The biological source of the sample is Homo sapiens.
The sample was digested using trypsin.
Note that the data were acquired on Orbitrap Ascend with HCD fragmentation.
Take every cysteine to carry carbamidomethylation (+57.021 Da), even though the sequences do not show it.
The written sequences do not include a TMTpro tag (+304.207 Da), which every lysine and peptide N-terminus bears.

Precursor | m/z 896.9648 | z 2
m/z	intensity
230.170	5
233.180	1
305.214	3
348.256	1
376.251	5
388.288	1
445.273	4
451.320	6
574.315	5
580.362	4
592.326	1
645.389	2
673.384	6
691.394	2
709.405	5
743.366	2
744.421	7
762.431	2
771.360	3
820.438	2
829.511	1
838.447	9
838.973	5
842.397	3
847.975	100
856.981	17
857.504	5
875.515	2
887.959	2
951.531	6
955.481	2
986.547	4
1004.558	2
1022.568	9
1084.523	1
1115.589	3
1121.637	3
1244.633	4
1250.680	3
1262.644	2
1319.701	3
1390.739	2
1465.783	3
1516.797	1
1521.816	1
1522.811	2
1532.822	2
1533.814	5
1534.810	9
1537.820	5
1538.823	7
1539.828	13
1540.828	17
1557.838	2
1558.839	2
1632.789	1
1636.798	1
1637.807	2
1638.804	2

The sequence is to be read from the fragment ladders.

Precursor neutral mass is 1791.915 Da (m/z 896.9648, charge state 2+).

The y ladder begins at 19.018 (water plus a proton) and is read from the C-terminus:
y1 451.320: +432.302 = K(+304.21)
y2 580.362: +129.042 = E
y3 709.405: +129.043 = E
y4 838.447: +129.042 = E
y5 951.531: +113.084 = L/I
y6 1022.568: +71.037 = A
y7 1121.637: +99.069 = V
y8 1250.680: +129.043 = E
The gap from the last y ion to the whole peptide (MH+) is 542.24, which corresponds to unidentified residues

For the b series, read from the N-terminus and start from a proton (1.007):
b1 376.251: +375.244 = A with the terminal +304.21
b 771.360: +395.109 = unidentified residues
b 842.397: +71.037 = A
b 955.481: +113.084 = L/I
b 1084.523: +129.042 = E
Mass difference, last b ion to MH+ minus H2O: 690.39 = unidentified residues

Given the precursor mass, the b ion at 376.251 and the y ion at 1250.680 break bonds that are 167.00 apart: S(+79.97)

AS[Phospho]EVAIEEEK is the matched peptide, and its calculated mass is 1791.915 Da. The masses do not tell L from I, so that choice is not read from the ladders.

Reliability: firm, 99%
Peak identities: 847.98 precursor-H3PO4++, 1022.57 y6, 838.45 y4, 744.42 b5-H3PO4, 451.32 y1, 673.38 b4-H3PO4, 951.53 y5, 857.50 b6-H3PO4, 709.41 y3, 376.25 b1, 574.32 b3-H3PO4, 445.27 b2-H3PO4, 986.55 b7-H3PO4, 1244.63 b9-H3PO4, 580.36 y2, 1319.70 y9-H3PO4, 1121.64 y7, 1250.68 y8, 305.21 intact tag, 1115.59 b8-H3PO4, 771.36 b4, 842.40 b5, 955.48 b6, 691.39 y3-H2O, 887.96 precursor-H2O++, 820.44 y4-H2O, 1004.56 y6-H2O, 743.37 a4, 348.26 a1, 1084.52 b7